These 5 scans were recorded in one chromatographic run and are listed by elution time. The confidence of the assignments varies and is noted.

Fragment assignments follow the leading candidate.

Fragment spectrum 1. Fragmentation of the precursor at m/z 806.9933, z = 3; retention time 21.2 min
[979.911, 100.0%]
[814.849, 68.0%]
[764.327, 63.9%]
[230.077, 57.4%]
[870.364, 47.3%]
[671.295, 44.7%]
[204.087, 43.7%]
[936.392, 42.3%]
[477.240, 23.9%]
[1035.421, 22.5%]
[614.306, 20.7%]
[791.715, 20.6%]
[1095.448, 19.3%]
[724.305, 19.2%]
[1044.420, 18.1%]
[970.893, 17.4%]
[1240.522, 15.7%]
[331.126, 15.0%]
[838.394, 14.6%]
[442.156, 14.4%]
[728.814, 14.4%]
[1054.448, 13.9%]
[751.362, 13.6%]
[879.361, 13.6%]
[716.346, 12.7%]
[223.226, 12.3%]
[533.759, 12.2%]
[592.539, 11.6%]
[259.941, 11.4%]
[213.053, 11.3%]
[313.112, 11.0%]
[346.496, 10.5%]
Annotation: [(477.24, "y(4)"), (614.31, "y(5)"), (751.36, "y(6)"), (838.39, "y(7)"), (1240.52, "y(11)"), (671.30, "y(12)++"), (728.81, "y(13)++"), (764.33, "y(14)++"), (814.85, "y(15)++"), (936.39, "y(17)++"), (979.91, "y(18)++"), (1044.42, "y(19)++"), (230.08, "b(2)"), (331.13, "b(3)"), (870.36, "y(16)-NH3++"), (1035.42, "y(19)-H2O++"), (213.05, "b(2)-NH3"), (313.11, "b(3)-H2O"), (442.16, "b(4)-H2O")]
Suggested sequence: DNTESDQTADTDASESHHSTNR as its M+1 isotope - 90%
Organism: Homo sapiens
Precursor neutral mass: 2417.958 Da (M+1 peak)

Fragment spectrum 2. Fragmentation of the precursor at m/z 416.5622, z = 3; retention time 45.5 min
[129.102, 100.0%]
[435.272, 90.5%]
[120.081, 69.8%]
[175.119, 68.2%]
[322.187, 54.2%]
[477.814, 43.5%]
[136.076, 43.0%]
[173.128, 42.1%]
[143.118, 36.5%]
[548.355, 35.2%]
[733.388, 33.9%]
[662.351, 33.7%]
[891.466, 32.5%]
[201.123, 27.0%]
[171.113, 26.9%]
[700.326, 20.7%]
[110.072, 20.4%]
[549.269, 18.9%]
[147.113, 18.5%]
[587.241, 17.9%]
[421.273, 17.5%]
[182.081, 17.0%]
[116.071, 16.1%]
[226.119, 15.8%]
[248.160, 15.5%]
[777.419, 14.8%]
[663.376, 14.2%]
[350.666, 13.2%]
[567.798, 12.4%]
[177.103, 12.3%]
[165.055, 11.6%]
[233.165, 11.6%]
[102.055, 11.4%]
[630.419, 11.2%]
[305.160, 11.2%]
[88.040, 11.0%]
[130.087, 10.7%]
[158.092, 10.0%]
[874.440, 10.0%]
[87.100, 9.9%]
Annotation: [(175.12, "y(1)"), (322.19, "y(2)"), (435.27, "y(3)"), (548.36, "y(4)"), (663.38, "y(5)"), (777.42, "y(6)"), (567.80, "y(9)++"), (700.33, "b(6)"), (350.67, "b(6)++"), (158.09, "y(1)-NH3"), (305.16, "y(2)-NH3"), (874.44, "y(7)-H2O"), (88.04, "imm D"), (120.08, "imm F")]
Suggested sequence: INKDNN[+0.9840]LLFR - 55% or IN[+0.9840]KDNNLLFR - 35% or INKDN[+0.9840]NLLFR - 5%
Positional isomers that this scan does not fully resolve.
Precursor neutral mass: 1246.665 Da

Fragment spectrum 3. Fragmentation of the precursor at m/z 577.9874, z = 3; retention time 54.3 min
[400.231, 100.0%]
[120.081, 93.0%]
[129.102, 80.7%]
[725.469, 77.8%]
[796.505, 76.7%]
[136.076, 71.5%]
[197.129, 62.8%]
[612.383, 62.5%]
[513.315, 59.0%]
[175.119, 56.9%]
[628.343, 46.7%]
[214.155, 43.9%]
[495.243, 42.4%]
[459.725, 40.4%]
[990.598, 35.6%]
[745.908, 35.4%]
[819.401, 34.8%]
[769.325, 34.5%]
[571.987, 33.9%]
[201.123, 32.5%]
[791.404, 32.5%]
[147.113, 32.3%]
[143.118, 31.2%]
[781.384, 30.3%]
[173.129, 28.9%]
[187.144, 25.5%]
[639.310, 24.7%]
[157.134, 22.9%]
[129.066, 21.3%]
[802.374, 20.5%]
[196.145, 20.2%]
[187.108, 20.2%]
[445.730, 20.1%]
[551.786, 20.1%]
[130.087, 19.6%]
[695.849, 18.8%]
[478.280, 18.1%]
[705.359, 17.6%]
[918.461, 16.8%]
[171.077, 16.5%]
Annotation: [(175.12, "y(1)"), (400.23, "y(4)"), (513.32, "y(5)"), (612.38, "y(6)"), (725.47, "y(7)"), (796.51, "y(8)"), (745.91, "y(15)++"), (781.38, "b(8)-H2O"), (459.73, "b(9)-H2O++"), (495.24, "b(10)-H2O++"), (551.79, "b(11)-H2O++"), (214.16, "a(2)"), (571.99, "precursor-H2O+++"), (129.07, "internal-AG")]
Suggested sequence: QIN[+0.9840]NTAVGHALVLPAGR - 50% or QINN[+0.9840]TAVGHALVLPAGR - 45%
Positional isomers that this scan does not fully resolve.
Organism: Homo sapiens
Precursor neutral mass: 1730.940 Da

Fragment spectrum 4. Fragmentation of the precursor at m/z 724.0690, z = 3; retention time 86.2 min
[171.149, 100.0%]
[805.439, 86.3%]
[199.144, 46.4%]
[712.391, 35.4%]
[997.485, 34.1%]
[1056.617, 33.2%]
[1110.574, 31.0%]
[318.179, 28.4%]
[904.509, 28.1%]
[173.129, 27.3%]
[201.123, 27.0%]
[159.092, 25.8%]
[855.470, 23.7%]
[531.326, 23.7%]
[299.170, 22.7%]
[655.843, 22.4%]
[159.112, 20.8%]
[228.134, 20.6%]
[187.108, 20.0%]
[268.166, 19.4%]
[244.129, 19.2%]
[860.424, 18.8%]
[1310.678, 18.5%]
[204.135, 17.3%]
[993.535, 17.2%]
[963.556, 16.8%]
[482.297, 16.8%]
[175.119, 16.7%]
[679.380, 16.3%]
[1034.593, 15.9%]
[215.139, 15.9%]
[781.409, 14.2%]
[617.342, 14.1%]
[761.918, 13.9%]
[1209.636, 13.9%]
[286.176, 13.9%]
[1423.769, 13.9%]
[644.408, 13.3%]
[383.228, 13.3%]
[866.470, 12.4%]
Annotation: [(204.14, "y(2)"), (318.18, "y(3)"), (617.34, "y(5)"), (860.42, "y(7)"), (997.49, "y(8)"), (1110.57, "y(9)"), (1209.64, "y(10)"), (1310.68, "y(11)"), (655.84, "y(11)++"), (1423.77, "y(12)"), (712.39, "y(12)++"), (761.92, "y(13)++"), (805.44, "y(14)++"), (904.51, "y(16)++"), (187.11, "y(2)-NH3"), (171.15, "internal-VV-CO"), (173.13, "internal-TV-CO"), (199.14, "internal-VV"), (201.12, "internal-TV"), (215.14, "internal-LT"), (228.13, "internal-LN"), (268.17, "internal-VVS-H2O"), (286.18, "internal-VVS"), (159.09, "imm W")]
Suggested sequence: [+43.0058]-YRVVSVLTVLHQDWLNGK - 90%
Precursor neutral mass: 2169.185 Da

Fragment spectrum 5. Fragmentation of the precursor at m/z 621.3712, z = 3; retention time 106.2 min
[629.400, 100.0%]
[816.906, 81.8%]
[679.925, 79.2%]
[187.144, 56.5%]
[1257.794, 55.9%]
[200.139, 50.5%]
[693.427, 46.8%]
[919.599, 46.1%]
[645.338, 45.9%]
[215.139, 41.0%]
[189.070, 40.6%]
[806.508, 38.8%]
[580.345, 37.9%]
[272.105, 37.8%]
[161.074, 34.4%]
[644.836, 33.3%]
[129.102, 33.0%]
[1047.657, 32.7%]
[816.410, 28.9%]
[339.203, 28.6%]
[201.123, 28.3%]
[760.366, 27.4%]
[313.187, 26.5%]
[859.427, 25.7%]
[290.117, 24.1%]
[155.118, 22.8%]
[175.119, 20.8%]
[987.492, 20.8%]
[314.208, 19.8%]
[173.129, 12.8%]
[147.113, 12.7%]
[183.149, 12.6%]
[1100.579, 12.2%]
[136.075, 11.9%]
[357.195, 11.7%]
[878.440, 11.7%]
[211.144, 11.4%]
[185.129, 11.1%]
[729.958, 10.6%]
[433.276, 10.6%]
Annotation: [(147.11, "y(1)"), (433.28, "y(4)"), (580.35, "y(5)"), (693.43, "y(6)"), (806.51, "y(7)"), (919.60, "y(8)"), (1047.66, "y(9)"), (1257.79, "y(11)"), (629.40, "y(11)++"), (679.93, "y(12)++"), (129.10, "y(1)-H2O"), (314.21, "internal-TLV"), (339.20, "internal-PLQ")]
Suggested sequence: [+43.0058]-M[+15.9949]TLVTPLQLLLFASKK - 90%
Organism: Homo sapiens
Precursor neutral mass: 1861.092 Da

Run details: Derived from Homo sapiens. Sample details: material: lung tissue; clinical group: lung adenocarcinoma tumor; method: nanoLC-MS/MS, Q Exactive Plus, data-dependent, label-free. Fragmentation: HCD.